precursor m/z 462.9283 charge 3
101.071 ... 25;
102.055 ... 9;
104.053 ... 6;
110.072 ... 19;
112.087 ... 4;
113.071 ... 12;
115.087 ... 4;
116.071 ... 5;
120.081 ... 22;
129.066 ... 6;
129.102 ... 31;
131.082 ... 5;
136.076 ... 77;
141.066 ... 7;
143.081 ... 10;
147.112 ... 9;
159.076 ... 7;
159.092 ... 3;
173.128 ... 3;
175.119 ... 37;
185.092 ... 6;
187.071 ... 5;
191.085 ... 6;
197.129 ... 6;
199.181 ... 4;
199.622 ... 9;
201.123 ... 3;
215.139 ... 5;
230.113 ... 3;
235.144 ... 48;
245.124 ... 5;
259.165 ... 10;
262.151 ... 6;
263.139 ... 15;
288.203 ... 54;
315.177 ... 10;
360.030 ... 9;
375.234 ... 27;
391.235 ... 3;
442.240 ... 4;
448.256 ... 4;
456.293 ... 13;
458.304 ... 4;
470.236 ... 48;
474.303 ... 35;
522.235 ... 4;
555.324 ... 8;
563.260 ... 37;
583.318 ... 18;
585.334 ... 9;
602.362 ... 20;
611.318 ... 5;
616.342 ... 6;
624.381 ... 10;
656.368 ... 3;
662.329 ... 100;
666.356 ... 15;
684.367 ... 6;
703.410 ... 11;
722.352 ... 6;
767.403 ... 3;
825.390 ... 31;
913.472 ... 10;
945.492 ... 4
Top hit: RPSEITTQVLSR 0.99
Mods: none
Molecular formula: C58H103N19O20
Mass error: +0.3 ppm
Backbone bonds with an ion: 8 of 11
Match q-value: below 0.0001
Protein's organism: Schistosoma mansoni
Neutral mass: 1385.763 Da
Residues the ladder does not order: R1-E4
Interpreted peaks: 175.119: y1, 262.151: y2, 375.234: y3, 474.303: y4, 602.362: y5, 703.410: y6, 470.236: b4, 583.318: b5, 684.367: b6, 913.472: b8, 245.124: y2-NH3, 456.293: y4-H2O, 585.334: y5-NH3, 666.356: b6-H2O, 767.403: b7-H2O, 442.240: a4, 555.324: a5, 656.368: a6, 101.071: Imm-Q, 102.055: Imm-E, 112.087: Imm-R-NH3

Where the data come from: Source species: Schistosoma mansoni. Sample details: material: esophageal fragment; time: adult, 45 days after mouse infection. Digestion: trypsin.